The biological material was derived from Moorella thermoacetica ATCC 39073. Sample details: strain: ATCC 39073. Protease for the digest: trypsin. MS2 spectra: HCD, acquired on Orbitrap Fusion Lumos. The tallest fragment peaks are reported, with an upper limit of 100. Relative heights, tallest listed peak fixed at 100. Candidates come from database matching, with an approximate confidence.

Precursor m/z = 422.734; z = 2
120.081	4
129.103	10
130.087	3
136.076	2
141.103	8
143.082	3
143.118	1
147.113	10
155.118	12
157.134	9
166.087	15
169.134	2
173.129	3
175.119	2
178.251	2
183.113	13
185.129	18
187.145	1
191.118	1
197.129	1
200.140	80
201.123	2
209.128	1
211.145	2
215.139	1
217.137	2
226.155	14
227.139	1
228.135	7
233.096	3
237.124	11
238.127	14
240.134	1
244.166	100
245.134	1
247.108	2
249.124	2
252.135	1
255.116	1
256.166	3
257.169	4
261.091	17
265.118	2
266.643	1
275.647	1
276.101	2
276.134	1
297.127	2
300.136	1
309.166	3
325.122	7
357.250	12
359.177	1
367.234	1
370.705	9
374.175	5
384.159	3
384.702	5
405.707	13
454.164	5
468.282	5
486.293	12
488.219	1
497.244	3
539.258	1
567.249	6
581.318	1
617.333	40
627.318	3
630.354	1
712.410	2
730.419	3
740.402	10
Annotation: 147.113 (y1); 244.166 (y2); 357.250 (y3); 486.293 (y4); 617.333 (y5); 730.419 (y6); 228.135 (b2); 359.177 (b3); 488.219 (b4); 129.103 (y1-H2O); 130.087 (y1-NH3); 226.155 (y2-H2O); 227.139 (y2-NH3); 468.282 (y4-H2O); 712.410 (y6-H2O); 200.140 (a2); 211.145 (internal IP); 217.137 (internal IM-CO); 233.096 (internal ME-CO); 245.134 (internal IM); 261.091 (internal ME); 374.175 (internal IME)
ID: NIMEIPK
Reliability: near certain
Other possibilities: none in contention
Modified residues: none
Intensity explained: 60%
Precursor neutral mass: 843.453 Da